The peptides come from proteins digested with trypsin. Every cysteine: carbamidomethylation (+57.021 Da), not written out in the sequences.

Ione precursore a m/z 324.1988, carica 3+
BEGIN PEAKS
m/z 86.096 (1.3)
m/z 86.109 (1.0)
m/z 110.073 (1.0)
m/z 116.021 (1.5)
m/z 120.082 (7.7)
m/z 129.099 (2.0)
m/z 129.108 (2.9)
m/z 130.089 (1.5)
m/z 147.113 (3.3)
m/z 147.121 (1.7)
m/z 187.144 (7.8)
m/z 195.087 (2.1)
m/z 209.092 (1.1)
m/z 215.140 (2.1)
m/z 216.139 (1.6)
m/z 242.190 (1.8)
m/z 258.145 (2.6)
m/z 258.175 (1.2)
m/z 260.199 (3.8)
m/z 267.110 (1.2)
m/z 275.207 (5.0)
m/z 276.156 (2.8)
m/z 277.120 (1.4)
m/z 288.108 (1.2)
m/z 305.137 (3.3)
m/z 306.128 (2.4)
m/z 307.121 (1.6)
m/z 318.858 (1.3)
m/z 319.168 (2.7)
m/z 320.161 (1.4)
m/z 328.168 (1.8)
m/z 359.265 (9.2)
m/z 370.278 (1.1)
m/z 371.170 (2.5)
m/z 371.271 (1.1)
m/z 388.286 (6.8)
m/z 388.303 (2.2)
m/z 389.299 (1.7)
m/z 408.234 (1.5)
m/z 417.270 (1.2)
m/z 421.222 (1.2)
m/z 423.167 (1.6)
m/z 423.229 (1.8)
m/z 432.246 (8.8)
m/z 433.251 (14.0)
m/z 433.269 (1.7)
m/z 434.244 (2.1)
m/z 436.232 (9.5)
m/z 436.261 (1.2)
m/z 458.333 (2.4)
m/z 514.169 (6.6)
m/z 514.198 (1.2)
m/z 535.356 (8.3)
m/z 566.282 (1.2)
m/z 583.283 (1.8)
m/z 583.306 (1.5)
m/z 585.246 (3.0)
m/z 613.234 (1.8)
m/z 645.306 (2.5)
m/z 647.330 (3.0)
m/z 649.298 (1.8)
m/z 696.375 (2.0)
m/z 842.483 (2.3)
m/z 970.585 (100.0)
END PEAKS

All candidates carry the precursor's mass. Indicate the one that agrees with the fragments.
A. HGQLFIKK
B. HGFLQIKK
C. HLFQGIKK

Option A: HGQLFIKK.

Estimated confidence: firm
Peak assignments: 970.585 -> precursor; 436.232 -> b4; 535.356 -> y4; 120.082 -> F immonium; 388.286 -> y3; 275.207 -> y2; 147.113 -> y1; 305.137 -> b3-18; 195.087 -> b2; 696.375 -> b6; 408.234 -> a4; 583.306 -> b5; 86.096 -> L/I immonium; 417.270 -> y7^2; 566.282 -> b5-17; 371.271 -> y3-17; 370.278 -> y3-18; 110.073 -> H immonium